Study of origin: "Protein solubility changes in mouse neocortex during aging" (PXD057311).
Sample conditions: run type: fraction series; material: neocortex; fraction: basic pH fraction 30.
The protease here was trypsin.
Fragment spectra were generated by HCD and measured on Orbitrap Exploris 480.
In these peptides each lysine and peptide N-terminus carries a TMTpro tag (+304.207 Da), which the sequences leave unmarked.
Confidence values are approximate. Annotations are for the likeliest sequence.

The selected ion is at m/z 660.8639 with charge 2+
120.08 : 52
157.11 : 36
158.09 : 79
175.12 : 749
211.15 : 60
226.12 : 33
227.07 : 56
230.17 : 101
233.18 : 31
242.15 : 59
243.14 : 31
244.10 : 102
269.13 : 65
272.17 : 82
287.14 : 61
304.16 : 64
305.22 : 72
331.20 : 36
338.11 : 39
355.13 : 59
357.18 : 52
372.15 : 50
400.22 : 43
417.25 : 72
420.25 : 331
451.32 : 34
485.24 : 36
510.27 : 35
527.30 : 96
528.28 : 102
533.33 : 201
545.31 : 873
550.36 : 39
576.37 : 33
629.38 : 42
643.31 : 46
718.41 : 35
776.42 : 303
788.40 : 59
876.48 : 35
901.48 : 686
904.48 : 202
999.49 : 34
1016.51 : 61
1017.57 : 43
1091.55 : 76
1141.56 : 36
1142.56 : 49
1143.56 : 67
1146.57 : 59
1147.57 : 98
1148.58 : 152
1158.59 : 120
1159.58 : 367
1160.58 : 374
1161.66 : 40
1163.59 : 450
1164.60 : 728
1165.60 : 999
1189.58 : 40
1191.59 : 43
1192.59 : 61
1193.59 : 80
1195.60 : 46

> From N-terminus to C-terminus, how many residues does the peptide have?
Its length is 8 residues.

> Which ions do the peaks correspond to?
175.12 is y1 | 304.16 is y2 | 417.25 is y3 | 545.31 is y4 | 788.40 is y6 | 901.48 is y7 | 420.25 is b1 | 533.33 is b2 | 776.42 is b4 | 904.48 is b5 | 1017.57 is b6 | 157.11 is y1-18 | 158.09 is y1-17 | 287.14 is y2-17 | 400.22 is y3-17 | 527.30 is y4-18 | 528.28 is y4-17 | 643.31 is y5-17 | 876.48 is a5 | 242.15 is int. IQ | 243.14 is int. LE | 244.10 is int. QD | 357.18 is int. IQD | 372.15 is int. QDQ | 485.24 is int. IQDQ | 305.22 is intact tag

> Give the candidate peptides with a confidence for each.
DIQDQLER
Estimated confidence: secure, 99%

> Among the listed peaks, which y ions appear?
y1, y2, y3, y4, y6 and y7.

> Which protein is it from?
Cyclin-dependent kinase 14 (Cdk14, O35495), residues 337 to 344.